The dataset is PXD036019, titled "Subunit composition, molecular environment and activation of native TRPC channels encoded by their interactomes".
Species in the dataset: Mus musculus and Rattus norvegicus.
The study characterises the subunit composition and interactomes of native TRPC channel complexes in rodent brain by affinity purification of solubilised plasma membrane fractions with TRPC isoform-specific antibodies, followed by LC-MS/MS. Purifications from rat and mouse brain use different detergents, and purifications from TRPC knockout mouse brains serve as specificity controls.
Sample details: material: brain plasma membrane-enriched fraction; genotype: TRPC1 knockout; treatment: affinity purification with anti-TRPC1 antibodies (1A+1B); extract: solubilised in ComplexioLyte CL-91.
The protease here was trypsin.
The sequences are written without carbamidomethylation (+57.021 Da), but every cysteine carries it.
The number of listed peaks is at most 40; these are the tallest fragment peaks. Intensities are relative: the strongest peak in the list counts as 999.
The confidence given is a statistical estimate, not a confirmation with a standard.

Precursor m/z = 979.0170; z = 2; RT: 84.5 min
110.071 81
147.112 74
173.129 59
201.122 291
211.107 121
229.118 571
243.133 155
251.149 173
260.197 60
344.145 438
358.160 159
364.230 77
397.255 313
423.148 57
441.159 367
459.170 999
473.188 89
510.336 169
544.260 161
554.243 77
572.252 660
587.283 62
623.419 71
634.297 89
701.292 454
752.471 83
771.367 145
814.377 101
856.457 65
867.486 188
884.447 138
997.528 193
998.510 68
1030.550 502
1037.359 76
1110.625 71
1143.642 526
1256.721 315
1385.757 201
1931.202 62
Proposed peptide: (+27.99)-TVDDLEIIYDELLHIK
Probability correct: 85%
Alternatives: -
Modified residues: formylation on the N-terminus
Chemical formula: C89H141N19O30
Error: +5.2 ppm
Intensity explained: 87%
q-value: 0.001
Protein's organism: Mus musculus
Measured neutral mass: 1956.019 Da
Fragment matches: 147.112 y1, 260.197 y2, 397.255 y3, 510.336 y4, 623.419 y5, 752.471 y6, 867.486 y7, 1030.550 y8, 1143.642 y9, 1256.721 y10, 1385.757 y11, 229.118 b2, 344.145 b3, 459.170 b4, 572.252 b5, 701.292 b6, 814.377 b7, 211.107 b2-H2O, 441.159 b4-H2O, 554.243 b5-H2O, 201.122 a2, 544.260 a5, 243.133 int(LE), 251.149 int(LH), 358.160 int(DLE), 364.230 int(LLH), 473.188 int(DDLE), 110.071 Imm-H